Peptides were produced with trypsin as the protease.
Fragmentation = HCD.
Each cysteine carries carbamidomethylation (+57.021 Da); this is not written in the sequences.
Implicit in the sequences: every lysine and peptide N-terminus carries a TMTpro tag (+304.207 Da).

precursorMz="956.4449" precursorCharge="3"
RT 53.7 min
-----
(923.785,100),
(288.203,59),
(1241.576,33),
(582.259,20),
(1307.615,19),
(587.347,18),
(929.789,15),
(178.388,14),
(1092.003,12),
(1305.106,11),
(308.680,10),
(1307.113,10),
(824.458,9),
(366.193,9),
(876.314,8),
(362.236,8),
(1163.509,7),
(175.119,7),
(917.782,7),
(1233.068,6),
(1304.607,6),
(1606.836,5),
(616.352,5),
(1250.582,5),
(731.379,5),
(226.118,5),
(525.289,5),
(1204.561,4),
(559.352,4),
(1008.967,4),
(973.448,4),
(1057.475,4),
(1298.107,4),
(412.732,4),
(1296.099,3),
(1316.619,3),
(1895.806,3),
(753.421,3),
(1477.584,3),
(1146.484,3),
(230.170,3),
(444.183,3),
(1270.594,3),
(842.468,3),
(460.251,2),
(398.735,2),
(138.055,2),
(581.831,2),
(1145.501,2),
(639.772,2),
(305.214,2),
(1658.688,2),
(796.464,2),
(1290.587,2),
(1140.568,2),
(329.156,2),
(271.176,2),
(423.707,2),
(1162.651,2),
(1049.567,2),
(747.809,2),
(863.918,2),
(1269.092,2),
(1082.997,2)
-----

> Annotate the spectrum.
175.119: y1
288.203: y2
460.251: y4
616.352: y5
308.680: y5++
731.379: y6
366.193: y6++
423.707: y7++
1163.509: y10
582.259: y10++
639.772: y11++
747.809: y13++
973.448: y17++
1008.967: y18++
362.236: b1
587.347: b3
271.176: y2-NH3
1145.501: y10-H2O
1146.484: y10-NH3
1477.584: y13-NH3
1092.003: y20-H3PO4++
753.421: b5-H3PO4
824.458: b6-H3PO4
1049.567: b8-H3PO4
1162.651: b9-H3PO4
1606.836: b13-H3PO4
1241.576: b21-H3PO4++
1298.107: b22-H3PO4++
559.352: a3
923.785: parent-H3PO4+++
226.118: PQ internal
329.156: DRG internal
444.183: DDRG internal
305.214: whole tag

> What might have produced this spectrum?
GPQPS[Phospho]APQLLSEDGMEDDRGDLR
Confidence: firm, 99%

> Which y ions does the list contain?
y1, y2, y4, y5, y6, y7, y10, y11, y13, y17 and y18.

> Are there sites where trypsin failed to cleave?
Cleavage did not occur after R19; the total is 1.